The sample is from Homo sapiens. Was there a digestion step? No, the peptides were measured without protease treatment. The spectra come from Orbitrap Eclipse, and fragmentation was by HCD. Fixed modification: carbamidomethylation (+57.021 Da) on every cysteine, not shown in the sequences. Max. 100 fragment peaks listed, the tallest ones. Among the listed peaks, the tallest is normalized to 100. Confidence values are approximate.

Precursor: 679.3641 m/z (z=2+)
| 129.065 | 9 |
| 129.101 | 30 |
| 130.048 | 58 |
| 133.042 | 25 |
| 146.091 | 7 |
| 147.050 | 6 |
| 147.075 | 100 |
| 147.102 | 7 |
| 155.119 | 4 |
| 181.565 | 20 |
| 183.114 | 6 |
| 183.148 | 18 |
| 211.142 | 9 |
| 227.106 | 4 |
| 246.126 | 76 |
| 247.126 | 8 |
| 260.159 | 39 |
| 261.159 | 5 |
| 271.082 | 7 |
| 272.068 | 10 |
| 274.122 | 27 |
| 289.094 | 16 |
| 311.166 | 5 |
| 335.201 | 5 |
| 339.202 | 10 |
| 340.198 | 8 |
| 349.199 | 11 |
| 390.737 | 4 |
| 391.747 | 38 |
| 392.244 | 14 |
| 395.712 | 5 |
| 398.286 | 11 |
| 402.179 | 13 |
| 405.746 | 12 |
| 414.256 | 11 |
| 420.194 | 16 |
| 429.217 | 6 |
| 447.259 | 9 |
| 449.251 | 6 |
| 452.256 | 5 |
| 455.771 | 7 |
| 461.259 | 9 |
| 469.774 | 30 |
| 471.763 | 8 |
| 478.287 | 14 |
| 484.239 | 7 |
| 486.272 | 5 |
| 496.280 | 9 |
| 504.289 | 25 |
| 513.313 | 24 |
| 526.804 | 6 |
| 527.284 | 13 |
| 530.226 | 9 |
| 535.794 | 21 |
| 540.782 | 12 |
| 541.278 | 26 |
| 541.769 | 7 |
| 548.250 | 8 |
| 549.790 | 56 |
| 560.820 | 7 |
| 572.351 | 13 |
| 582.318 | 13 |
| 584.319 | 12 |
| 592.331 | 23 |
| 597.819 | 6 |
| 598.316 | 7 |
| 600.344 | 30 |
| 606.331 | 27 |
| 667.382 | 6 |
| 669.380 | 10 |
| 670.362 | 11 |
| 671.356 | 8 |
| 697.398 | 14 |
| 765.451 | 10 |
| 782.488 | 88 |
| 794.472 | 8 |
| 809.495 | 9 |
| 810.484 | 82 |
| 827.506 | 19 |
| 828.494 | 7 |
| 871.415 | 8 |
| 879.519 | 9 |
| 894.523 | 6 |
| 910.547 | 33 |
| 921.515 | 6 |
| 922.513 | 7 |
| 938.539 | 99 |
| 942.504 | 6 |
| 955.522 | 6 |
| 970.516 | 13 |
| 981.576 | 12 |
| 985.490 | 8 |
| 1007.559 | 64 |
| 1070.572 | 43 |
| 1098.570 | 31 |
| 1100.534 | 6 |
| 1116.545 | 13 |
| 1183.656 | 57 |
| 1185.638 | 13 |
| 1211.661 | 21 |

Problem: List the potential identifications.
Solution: IKRDSPIQCIQ
Conf.: firm

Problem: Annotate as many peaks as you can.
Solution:
129.065 y1-H2O
130.048 y1-NH3
133.042 C(cam) immonium
147.075 y1
183.148 internal-PI-CO
211.142 internal-PI
246.126 internal-CI-CO
260.159 y2
274.122 internal-CI
289.094 internal-QC
339.202 internal-PIQ
340.198 b6-H2O 2+
349.199 b6 2+
398.286 b3
402.179 y3-H2O
405.746 b7 2+
420.194 y3
461.259 b8-NH3 2+
469.774 b8 2+
496.280 b4-NH3
513.313 b4
540.782 b9-H2O 2+
541.278 b9-NH3 2+
548.250 y4
549.790 b9 2+
572.351 a5
597.819 b10-NH3 2+
598.316 b10-NH3 2+ M+1
600.344 b5
606.331 b10 2+
670.362 p-H2O 2+
697.398 b6
782.488 a7
810.484 b7
910.547 a8
921.515 b8-NH3
922.513 b8-NH3 M+1
938.539 b8
1070.572 a9
1098.570 b9
1116.545 y9
1183.656 a10
1211.661 b10

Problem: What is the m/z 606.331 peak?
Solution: The ion at m/z 606.331 is b10 2+, corresponding to the first 10 residues (IKRDSPIQCI), charge 2+.

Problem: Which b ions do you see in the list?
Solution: b3, b4, b5, b6, b7, b8, b9 and b10.

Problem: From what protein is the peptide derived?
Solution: Lactotransferrin (LTF, P02788), residues 56 to 66.

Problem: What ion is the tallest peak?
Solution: The ion observed at m/z 147.075 is y1. It represents the last residue (Q), charge 1+.